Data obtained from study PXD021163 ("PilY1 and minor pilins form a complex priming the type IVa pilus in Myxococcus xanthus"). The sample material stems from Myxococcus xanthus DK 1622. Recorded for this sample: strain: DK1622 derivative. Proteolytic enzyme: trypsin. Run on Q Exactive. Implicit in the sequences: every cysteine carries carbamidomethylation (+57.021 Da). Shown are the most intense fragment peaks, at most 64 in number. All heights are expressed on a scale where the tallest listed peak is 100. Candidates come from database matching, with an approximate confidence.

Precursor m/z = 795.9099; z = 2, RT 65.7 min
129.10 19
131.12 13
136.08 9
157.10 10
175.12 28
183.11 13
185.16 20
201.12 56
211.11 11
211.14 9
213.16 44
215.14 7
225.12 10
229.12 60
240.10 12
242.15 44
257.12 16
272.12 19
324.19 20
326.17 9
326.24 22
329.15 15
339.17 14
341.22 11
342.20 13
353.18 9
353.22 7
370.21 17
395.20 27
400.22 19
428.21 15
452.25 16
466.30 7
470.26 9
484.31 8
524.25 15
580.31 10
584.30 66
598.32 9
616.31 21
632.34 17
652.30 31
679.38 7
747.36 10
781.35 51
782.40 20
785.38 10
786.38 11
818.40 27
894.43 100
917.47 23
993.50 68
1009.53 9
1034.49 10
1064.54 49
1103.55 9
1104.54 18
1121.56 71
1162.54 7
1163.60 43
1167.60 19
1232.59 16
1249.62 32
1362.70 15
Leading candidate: EVLQQVLEQEGYR
Conf.: 99%
PTMs: none
Chemical formula: C69H111N19O24
Precursor error: +0.2 ppm
Matched intensity: 61%
Backbone bonds with an ion: 10 of 12
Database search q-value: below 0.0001
From protein: histidine kinase (MXAN_3290, Q1D784)
Protein positions: 415-427
Protein's organism: Myxococcus xanthus
Order not shown by the fragments: E1-V2, G11-Y12
Explained peaks: [(894.43, "y7"), (1121.56, "y9"), (993.50, "y8"), (229.12, "b2"), (201.12, "a2"), (781.35, "y6"), (242.15, "internal-LQ"), (213.16, "internal-VL"), (1249.62, "y10"), (652.30, "y5"), (175.12, "y1"), (395.20, "y3"), (616.31, "y10-H2O++"), (185.16, "internal-VL-CO"), (324.19, "b3-H2O"), (1104.54, "y9-NH3"), (370.21, "internal-LQQ"), (257.12, "internal-QQ"), (1232.59, "y10-NH3"), (452.25, "b4-H2O"), (1362.70, "y11"), (524.25, "y4"), (342.20, "b3"), (341.22, "internal-VLQ"), (211.11, "b2-H2O"), (580.31, "b5-H2O"), (598.32, "b5"), (1103.55, "y9-H2O"), (470.26, "b4"), (136.08, "immonium Y"), (679.38, "b6-H2O")]
Likely interfering peptide: GVDGVVFVADSQIER, 2+, precursor 795.91. Ions: b2 157.10, b3 272.12, b4 329.15, b5 428.21, y5 632.34, y6 747.36, y7 818.40, y8 917.47, y9 1064.54, y10 1163.60